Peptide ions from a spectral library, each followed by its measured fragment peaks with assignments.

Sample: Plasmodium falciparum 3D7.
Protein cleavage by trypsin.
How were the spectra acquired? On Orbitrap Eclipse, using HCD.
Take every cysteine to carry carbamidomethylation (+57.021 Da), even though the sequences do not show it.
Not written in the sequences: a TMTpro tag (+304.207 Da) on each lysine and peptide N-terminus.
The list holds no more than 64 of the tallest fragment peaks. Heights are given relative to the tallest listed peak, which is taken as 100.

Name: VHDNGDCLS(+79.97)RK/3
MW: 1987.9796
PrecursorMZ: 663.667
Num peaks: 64
110.071 21 immonium H
181.584 20
230.170 20
232.177 7
233.180 8
253.093 8
304.215 9 y2++
305.215 31 whole tag
376.289 19 a1+
388.289 14
404.284 35 b1+
451.321 18 y1+
471.735 6 b6++
475.283 26 y5-H3PO4++
539.185 6
541.343 8 b2+
614.870 11
618.329 12 y8-H3PO4++
618.831 18 y8-H3PO4++ 13C
623.874 9
625.670 8
631.009 25 precursor-H3PO4+++
631.344 100
637.347 23
656.370 19 b3+
676.344 5
729.860 8
730.361 14
744.372 13 y10-H3PO4++
744.873 22 y10-H3PO4++ 13C
789.422 5
790.423 5
792.431 6
794.440 5
795.441 6
831.930 6
856.934 7
857.433 13
859.437 10
859.939 12
865.446 21
865.944 43
867.948 38
874.450 6
874.950 7
877.456 6
942.462 14 b6+
949.559 8 y5-H3PO4+
1075.513 6
1076.513 6
1236.651 7
1328.599 5
1331.607 6
1332.615 6
1351.677 7
1488.736 6
1553.716 5
1567.746 9
1569.739 11
1571.737 16
1576.756 6
1577.758 14
1579.768 10
1581.774 12
P(correct): 99%